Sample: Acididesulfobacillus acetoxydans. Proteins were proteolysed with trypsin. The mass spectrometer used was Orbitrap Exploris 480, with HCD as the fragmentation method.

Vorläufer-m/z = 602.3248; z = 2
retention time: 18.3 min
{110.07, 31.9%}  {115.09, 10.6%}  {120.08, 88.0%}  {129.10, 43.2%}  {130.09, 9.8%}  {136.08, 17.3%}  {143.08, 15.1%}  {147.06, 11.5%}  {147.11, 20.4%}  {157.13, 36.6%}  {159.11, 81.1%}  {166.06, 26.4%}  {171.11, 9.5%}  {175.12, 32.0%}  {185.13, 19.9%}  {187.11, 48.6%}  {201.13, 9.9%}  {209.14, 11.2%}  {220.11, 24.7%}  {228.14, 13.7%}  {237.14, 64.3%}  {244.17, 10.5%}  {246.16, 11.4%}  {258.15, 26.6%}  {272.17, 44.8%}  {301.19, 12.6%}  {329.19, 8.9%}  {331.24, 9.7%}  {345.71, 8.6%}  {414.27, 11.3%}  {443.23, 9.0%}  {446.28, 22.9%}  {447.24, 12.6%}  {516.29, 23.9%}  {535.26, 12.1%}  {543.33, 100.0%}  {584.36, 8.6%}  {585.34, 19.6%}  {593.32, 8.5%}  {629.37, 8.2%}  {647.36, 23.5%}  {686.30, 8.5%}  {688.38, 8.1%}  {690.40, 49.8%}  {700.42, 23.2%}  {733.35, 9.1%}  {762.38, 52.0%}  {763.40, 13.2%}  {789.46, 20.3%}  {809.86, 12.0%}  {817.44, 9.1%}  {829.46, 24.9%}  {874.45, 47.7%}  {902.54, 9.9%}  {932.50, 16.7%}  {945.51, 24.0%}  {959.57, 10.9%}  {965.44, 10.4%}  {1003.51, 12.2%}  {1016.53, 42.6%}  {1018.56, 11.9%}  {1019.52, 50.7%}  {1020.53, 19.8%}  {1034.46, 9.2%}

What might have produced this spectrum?
ALSGIDSLQSGR
Confidence: fairly confident, 90%
Alternatives: SVAAGEDLEAIK as its M+1 isotope (doubtful, 5%)

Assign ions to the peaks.
y1 = 175.12; y4 = 447.24; y6 = 647.36; y7 = 762.38; y9 = 932.50; y10 = 1019.52; b2 = 185.13; b3 = 272.17; b4 = 329.19; a2 = 157.13; a3 = 244.17; p-H2O++ = 593.32

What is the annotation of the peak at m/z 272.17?
The peak at m/z 272.17 belongs to b3, i.e. the first 3 residues (ALS), charge 1+.

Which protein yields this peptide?
ABC transporter (DEACI_0203, A0A8S0WHT2), residues 297 to 308.

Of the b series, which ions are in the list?
b2, b3 and b4.